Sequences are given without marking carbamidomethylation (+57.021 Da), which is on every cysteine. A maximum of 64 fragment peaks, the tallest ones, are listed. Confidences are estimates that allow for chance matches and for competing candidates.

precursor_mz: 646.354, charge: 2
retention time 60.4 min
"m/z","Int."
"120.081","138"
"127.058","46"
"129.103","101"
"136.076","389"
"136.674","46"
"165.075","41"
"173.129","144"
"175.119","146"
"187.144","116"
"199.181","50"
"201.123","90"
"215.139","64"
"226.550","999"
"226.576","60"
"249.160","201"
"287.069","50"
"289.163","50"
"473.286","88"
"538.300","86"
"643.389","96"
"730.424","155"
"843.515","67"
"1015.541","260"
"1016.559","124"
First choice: YLGDLSGGQIIR - 0.90
Mods: none | Share of listed intensity explained: 36% | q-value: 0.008 | Source protein: Heme oxygenase (FOMPIDRAFT_1025359, S8DVC2) | Residues whose order the peaks leave open: Y1-L2, G3-D4, G7-I11
Ions assigned:
175.119 y1
643.389 y6
730.424 y7
843.515 y8
1015.541 y10
249.160 a2
136.076 immonium Y

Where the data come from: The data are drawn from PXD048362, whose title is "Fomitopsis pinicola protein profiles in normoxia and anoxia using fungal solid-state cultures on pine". The sample comes from Fomitopsis pinicola. Enzymatic digestion was performed using trypsin. Instrument used: Orbitrap Exploris 480.